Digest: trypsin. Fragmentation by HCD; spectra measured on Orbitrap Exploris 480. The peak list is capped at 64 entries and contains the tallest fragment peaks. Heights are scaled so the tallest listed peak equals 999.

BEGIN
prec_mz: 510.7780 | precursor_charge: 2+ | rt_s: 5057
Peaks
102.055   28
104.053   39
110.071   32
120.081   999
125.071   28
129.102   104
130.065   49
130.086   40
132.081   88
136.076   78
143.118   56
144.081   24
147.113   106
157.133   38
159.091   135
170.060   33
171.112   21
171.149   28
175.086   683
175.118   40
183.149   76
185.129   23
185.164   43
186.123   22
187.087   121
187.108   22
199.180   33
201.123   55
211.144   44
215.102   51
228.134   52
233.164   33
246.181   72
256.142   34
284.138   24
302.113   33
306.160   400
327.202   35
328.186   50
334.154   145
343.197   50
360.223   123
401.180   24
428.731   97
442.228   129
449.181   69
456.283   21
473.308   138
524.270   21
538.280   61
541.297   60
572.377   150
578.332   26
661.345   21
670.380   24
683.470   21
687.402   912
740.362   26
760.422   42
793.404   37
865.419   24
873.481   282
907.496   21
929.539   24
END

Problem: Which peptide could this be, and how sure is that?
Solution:
#1 FWDVLNVK (0.99)

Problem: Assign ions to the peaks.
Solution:
| m/z | ion |
|---|---|
| 120.08 | F immonium |
| 129.10 | y1-H2O |
| 130.09 | y1-NH3 |
| 147.11 | y1 |
| 159.09 | W immonium |
| 187.11 | internal DV-CO |
| 215.10 | internal DV |
| 228.13 | internal LN |
| 246.18 | y2 |
| 302.11 | internal WD |
| 306.16 | a2 |
| 327.20 | internal VLN |
| 328.19 | internal DVL |
| 334.15 | b2 |
| 343.20 | y3-NH3 |
| 360.22 | y3 |
| 401.18 | internal WDV |
| 428.73 | y7-NH3++ |
| 442.23 | internal DVLN |
| 449.18 | b3 |
| 456.28 | y4-NH3 |
| 473.31 | y4 |
| 572.38 | y5 |
| 670.38 | y6-NH3 |
| 687.40 | y6 |
| 873.48 | y7 |

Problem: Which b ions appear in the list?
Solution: b2 and b3.

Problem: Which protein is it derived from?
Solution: Bbp37 (DWX27_11600, A0A3E4KTN1, Bacteroides intestinalis), residues 123 to 130.